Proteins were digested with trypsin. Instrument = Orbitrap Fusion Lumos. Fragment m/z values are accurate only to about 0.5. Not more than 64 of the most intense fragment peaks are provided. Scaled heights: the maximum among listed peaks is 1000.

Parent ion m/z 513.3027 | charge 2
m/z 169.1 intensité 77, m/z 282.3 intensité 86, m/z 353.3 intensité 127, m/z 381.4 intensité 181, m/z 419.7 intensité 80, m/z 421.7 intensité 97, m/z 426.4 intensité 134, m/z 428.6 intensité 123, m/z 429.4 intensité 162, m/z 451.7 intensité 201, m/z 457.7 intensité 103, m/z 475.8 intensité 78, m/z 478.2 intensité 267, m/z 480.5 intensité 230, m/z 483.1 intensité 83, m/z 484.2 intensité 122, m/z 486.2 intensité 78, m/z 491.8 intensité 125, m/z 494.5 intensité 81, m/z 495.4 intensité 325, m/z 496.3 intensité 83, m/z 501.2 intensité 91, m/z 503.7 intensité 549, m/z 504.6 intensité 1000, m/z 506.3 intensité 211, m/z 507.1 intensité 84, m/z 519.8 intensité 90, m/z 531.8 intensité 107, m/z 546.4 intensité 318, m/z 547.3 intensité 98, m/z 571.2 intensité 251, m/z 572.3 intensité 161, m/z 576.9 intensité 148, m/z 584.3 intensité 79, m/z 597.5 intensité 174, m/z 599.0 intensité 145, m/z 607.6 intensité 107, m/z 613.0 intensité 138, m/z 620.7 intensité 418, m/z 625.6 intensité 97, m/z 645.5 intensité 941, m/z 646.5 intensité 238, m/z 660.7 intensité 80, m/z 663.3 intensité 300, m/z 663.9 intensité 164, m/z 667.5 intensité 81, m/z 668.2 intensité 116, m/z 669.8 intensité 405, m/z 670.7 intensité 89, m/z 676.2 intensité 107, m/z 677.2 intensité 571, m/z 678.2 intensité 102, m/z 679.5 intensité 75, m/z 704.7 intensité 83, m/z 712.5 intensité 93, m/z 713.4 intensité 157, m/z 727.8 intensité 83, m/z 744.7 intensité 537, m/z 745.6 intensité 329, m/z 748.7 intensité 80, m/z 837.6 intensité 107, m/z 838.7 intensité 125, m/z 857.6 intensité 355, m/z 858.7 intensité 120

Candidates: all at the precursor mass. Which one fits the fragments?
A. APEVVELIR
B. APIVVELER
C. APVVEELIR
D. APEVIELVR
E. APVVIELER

The peptide is APIVVELER (B). b and y ions with a match: 6 for A, 10 for B, 6 for C, 4 for D and 6 for E.

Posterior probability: 0.98
Fragment ions: 546.4 y4, 645.5 y5, 744.7 y6, 857.6 y7, 429.4 y7++, 169.1 b2, 282.3 b3, 381.4 b4, 480.5 b5, 504.6 precursor-H2O++, 547.3 y4 isotope, 646.5 y5 isotope, 745.6 y6 isotope, 858.7 y7 isotope